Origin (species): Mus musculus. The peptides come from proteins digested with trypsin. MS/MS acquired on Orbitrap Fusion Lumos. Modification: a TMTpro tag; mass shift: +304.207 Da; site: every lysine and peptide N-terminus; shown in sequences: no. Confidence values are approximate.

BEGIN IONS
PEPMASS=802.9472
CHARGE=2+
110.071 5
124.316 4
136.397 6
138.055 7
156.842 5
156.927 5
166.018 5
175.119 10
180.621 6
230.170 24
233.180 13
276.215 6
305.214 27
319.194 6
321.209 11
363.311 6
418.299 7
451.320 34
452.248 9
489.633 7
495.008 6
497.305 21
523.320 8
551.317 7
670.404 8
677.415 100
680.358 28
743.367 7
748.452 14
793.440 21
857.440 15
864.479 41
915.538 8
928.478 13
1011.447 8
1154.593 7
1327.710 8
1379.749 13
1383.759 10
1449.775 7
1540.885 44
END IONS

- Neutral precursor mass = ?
  Multiplying (m/z − 1.00728) by 2 gives a neutral mass of 1603.880 Da.

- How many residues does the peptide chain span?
  8 residues long.

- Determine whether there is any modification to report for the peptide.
  Reportable modification: yes; oxidation on M1.

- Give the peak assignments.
  677.42 y3, 864.48 b5-CH4SO, 451.32 y1, 680.36 b3-CH4SO, 305.21 whole tag, 793.44 b4-CH4SO, 857.44 b4, 748.45 y4, 928.48 b5, 452.25 b1, 551.32 b2-CH4SO

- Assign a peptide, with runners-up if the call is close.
  M(ox)YELAPEK
Match probability: 95%

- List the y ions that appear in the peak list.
  y1, y3 and y4.